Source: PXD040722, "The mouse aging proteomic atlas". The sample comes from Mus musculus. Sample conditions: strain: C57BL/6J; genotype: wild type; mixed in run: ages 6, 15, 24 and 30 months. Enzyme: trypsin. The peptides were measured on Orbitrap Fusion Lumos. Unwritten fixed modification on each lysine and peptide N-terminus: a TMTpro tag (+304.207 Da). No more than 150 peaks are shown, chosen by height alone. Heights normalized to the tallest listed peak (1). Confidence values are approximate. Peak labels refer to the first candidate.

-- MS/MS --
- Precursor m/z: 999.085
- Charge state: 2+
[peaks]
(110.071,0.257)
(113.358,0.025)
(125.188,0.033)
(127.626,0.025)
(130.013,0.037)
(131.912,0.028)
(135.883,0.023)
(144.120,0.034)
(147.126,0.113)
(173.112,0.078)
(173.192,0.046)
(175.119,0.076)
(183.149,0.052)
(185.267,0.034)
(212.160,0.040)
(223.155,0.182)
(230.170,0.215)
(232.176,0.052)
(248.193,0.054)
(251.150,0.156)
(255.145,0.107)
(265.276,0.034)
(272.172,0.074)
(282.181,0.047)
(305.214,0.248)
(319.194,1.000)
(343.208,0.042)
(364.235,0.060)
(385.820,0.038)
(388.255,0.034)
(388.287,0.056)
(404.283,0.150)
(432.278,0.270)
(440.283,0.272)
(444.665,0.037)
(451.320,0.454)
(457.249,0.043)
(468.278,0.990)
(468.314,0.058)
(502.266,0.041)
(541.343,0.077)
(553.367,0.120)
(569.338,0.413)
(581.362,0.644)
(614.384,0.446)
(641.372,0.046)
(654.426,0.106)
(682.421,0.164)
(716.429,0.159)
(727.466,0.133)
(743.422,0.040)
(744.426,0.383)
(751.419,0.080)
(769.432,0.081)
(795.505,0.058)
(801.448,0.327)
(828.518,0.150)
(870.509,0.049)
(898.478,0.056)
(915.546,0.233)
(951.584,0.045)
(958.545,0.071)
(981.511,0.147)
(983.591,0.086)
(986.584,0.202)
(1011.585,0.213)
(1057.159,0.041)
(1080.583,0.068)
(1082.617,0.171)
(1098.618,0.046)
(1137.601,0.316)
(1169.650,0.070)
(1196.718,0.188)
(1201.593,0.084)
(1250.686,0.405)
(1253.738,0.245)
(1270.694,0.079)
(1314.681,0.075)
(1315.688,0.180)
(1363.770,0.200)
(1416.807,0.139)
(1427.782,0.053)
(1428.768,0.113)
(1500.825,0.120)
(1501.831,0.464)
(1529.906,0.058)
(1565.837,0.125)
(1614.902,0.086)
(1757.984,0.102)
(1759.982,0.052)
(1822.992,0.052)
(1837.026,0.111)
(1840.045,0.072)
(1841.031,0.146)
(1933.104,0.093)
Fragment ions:
mz,ion
282.181,internal PIA
305.214,whole tag
440.283,a1
451.320,y1
468.278,b1
553.367,a2
581.362,b2
614.384,y2
716.429,a3
727.466,y3
744.426,b3
801.448,b4
828.518,y4
915.546,y5
983.591,a6
986.584,y6
1011.585,b6
1082.617,b7
1169.650,b8
1196.718,y8
1253.738,y9
1270.694,b9
1416.807,y10
1529.906,y11
Best candidate: YIYGPIASTIYK - almost certain, 99%
Modified residues: only the fixed ones
Bond coverage: 10 of 11
Protein match: Mast cell carboxypeptidase A (Cpa3, P15089)
Measured neutral mass: 1996.155 Da
Order not fixed by the main ion series: P5-I6